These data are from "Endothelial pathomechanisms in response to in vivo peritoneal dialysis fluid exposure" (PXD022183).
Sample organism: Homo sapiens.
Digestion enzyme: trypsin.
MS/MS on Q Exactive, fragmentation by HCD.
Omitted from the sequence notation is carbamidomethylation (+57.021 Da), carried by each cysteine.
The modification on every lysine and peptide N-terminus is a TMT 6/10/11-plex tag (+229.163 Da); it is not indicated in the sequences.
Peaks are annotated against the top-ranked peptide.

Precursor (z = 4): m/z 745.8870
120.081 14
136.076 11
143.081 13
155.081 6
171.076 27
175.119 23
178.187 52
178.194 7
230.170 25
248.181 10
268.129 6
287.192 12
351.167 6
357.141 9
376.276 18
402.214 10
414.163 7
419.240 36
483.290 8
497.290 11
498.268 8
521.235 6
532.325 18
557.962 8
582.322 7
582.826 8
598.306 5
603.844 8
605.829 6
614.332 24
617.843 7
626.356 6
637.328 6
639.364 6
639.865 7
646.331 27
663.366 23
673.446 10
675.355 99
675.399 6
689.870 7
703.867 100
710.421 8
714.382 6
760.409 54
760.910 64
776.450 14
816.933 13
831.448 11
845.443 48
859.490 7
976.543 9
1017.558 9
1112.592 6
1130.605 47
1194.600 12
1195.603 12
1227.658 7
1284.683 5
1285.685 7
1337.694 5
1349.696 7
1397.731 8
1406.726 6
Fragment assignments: 175.119 is y1; 419.240 is y3; 532.325 is y4; 663.366 is y5; 776.450 is y6; 1194.600 is y10; 646.331 is y11(2+); 287.192 is b1; 497.290 is b3; 710.421 is b5; 582.322 is b10(2+); 617.843 is b11(2+); 1349.696 is b12; 675.355 is b12(2+); 1406.726 is b13; 703.867 is b13(2+); 760.409 is b14(2+); 816.933 is b15(2+); 845.443 is b16(2+); 402.214 is y3-NH3; 859.490 is y7-CH4SO; 1017.558 is y9-CH4SO; 1130.605 is y10-CH4SO; 1227.658 is y11-CH4SO; 614.332 is y11-CH4SO(2+); 637.328 is y11-H2O(2+); 1284.683 is y12-CH4SO; 1397.731 is y13-CH4SO; 976.543 is b8-NH3; 143.081 is int(P[Oxidation]G-CO); 155.081 is int(GP); 171.076 is int(P[Oxidation]G); 268.129 is int(PP[Oxidation]G); 357.141 is int(P[Oxidation]GAD); 414.163 is int(P[Oxidation]GADG); 120.081 is immonium F; 230.170 is cleaved tag; 582.826 is b10(2+)+i; 760.910 is b14(2+)+i; 1195.603 is y10+i; 1285.685 is y12-CH4SO+i
Top hit: GPP[Oxidation]GRP[Oxidation]GLP[Oxidation]GADGLP[Oxidation]GPP[Oxidation]GTM[Oxidation]LMLPFR
Confidence: leaning